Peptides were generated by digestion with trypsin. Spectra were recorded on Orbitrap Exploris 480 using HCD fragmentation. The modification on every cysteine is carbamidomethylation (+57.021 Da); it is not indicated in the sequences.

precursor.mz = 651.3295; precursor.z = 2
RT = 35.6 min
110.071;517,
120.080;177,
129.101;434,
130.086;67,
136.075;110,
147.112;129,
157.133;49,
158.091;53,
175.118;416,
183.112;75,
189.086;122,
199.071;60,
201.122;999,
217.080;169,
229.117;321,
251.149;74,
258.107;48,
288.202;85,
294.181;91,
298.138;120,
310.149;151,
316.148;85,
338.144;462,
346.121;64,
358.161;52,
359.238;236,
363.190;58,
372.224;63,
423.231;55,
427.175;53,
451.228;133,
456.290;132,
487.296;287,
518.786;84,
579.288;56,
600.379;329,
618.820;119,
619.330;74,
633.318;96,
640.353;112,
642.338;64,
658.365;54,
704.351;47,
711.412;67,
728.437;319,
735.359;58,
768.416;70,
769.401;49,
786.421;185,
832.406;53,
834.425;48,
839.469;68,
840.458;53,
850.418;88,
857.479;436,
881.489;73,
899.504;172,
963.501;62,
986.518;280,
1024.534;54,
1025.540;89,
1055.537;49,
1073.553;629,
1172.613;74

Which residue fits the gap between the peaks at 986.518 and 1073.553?
Peak-to-peak difference 87.035; matches serine (S), residue mass 87.032.

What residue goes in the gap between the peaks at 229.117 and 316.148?
Observed 87.031, residue mass 87.032, matched to serine (S).

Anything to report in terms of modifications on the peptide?
Nope.

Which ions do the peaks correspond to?
mz,ion
158.091,y1-NH3
175.118,y1
189.086,SE-CO internal
199.071,SE-H2O internal
201.122,a2
217.080,SE internal
229.117,b2
258.107,EQ internal
288.202,y2
298.138,b3-H2O
316.148,b3
346.121,SEE internal
359.238,y3
487.296,y4
600.379,y5
711.412,y6-NH3
728.437,y6
839.469,y7-H2O
840.458,y7-NH3
857.479,y7
986.518,y8
1055.537,y9-H2O
1073.553,y9

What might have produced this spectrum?
DLSEEQLQAIR
Estimated confidence: 90%
Next best: -

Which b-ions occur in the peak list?
b2 and b3.

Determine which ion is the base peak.
m/z 201.122 is a2: the first 2 residues (DL), charge 1+, minus CO.

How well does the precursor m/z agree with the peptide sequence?
A theoretical m/z of 651.3384 puts the error at -13.7 ppm.